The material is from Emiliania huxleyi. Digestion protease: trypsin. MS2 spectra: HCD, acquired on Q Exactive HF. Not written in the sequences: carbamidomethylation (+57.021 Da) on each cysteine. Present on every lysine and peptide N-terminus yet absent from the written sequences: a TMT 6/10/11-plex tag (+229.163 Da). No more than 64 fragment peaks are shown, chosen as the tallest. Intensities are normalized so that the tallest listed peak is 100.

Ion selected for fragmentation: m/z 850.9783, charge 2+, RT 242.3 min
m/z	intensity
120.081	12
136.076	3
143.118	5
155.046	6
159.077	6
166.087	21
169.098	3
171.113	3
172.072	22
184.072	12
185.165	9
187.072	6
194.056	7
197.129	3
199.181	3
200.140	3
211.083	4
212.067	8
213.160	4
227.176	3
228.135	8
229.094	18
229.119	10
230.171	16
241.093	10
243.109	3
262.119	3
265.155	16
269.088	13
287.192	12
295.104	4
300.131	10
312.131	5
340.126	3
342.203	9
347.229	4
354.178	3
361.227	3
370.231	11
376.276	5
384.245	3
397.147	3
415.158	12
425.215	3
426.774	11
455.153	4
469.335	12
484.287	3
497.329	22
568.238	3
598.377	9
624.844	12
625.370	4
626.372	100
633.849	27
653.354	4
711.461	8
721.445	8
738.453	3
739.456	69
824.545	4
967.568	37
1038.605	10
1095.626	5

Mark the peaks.
166.087 = y1 +F, 265.155 = y2 +V, 287.192 = b1 +G, 384.245 = b2 +P, 497.329 = b3 +L, 626.372 = b4 +E, 739.456 = b5 +L, 967.568 = b7 +LD, 1038.605 = b8 +A, 1095.626 = b9 +G, 721.445 = b5-H2O, 469.335 = a3, 598.377 = a4, 711.461 = a5, 143.118 = internal-GI-CO, 159.077 = internal-DA-CO, 171.113 = internal-GI, 172.072 = internal-GN, 185.165 = internal-IV-CO, 187.072 = internal-DA, 199.181 = internal-LL-CO, 213.160 = internal-IV, 227.176 = internal-LL, 228.135 = internal-GGI, 229.094 = internal-GNG, 229.119 = internal-LD, 243.109 = internal-AGN, 300.131 = internal-AGNG, 342.203 = internal-LLD, 120.081 = immonium F, 230.171 = cleaved tag

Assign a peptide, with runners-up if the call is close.
GPLELLDAGNGGIVF
Match confidence: 99%

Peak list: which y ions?
y1 and y2.

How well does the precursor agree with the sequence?
With a calculated m/z of 850.9747, the error comes to +4.3 ppm.